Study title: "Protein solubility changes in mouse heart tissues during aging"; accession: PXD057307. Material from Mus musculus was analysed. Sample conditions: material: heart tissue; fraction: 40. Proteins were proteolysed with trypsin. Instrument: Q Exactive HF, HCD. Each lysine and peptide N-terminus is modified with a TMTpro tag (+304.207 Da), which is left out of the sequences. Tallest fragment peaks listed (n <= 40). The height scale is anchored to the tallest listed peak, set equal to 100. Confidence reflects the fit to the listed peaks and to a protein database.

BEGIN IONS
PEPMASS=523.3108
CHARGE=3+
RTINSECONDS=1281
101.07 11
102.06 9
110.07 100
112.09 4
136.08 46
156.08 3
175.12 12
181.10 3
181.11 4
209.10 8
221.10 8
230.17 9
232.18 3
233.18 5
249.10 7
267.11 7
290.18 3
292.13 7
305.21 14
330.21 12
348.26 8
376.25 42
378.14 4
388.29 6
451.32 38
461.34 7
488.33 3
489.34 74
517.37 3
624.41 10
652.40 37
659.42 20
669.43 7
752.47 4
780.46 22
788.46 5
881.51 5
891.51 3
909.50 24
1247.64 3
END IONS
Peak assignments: imm(Q) 101.07 | imm(E) 102.06 | imm(H) 110.07 | imm(Y) 136.08 | internal HA-CO 181.11 | internal HA 209.10 | internal EH-H2O 249.10 | internal EH 267.11 | internal YQ 292.13 | intact tag 305.21 | y3^2 330.21 | a1 348.26 | b1 376.25 | y1 451.32 | a2 461.34 | b2 489.34 | a3 624.41 | b3 652.40 | y3 659.42 | a4 752.47 | b4 780.46 | y4 788.46 | a5 881.51 | b5 909.50
Proposed sequence: ALYQEHAK (prob. 99%)
Mods: only the fixed ones; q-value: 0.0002